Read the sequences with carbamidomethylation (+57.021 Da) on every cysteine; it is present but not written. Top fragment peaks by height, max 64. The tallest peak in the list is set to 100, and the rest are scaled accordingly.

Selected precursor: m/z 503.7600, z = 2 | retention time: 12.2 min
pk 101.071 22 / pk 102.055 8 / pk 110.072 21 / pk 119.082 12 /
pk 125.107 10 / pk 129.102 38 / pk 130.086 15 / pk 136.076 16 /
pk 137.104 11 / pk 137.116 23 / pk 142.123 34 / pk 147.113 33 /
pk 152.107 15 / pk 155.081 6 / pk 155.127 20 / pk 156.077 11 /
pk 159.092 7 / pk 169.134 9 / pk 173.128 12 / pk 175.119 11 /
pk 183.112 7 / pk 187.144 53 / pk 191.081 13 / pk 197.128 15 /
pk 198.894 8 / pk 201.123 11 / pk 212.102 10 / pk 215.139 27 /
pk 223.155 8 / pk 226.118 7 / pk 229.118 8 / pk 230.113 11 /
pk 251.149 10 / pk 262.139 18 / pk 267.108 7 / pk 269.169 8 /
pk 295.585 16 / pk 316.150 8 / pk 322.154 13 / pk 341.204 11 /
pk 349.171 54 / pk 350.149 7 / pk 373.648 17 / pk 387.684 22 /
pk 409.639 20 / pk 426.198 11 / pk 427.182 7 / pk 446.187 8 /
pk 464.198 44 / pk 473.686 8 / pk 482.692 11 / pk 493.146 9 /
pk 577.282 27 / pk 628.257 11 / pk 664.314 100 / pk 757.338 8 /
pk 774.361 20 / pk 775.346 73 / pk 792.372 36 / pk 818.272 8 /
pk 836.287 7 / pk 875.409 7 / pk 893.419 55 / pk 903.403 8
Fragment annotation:
| m/z | ion |
|---|---|
| 147.113 | y1 |
| 262.139 | y2 |
| 349.171 | y3 |
| 464.198 | y4 |
| 577.282 | y5 |
| 664.314 | y6 |
| 792.372 | y7 |
| 893.419 | y8 |
| 215.139 | b2 |
| 129.102 | y1-H2O |
| 130.086 | y1-NH3 |
| 446.187 | y4-H2O |
| 774.361 | y7-H2O |
| 775.346 | y7-NH3 |
| 387.684 | y7-H2O++ |
| 875.409 | y8-H2O |
| 197.128 | b2-H2O |
| 187.144 | a2 |
| 173.128 | internal SL-CO |
| 183.112 | internal SL-H2O |
| 201.123 | internal SL |
| 212.102 | internal TQ-H2O |
| 229.118 | internal LD |
| 230.113 | internal TQ |
| 316.150 | internal SLD |
| 101.071 | imm. Q |
Top hit: LTQSLDSDK
Estimated confidence: 90%
Lower-ranked matches: none
Mods: none | Theoretical neutral mass: 1005.4979 Da | Precursor mass error: +7.5 ppm | Intensity explained: 62% | Cleavages seen: 8 of 8 | Taxon: Homo sapiens | Residues whose order the peaks leave open: none

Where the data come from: The biological material was derived from Homo sapiens. Recorded for this sample: strain: HEK293; material: cells; extract: total proteome; method: SILAC labelling; fraction: 08. Peptides were generated by digestion with trypsin. Fragmentation = HCD.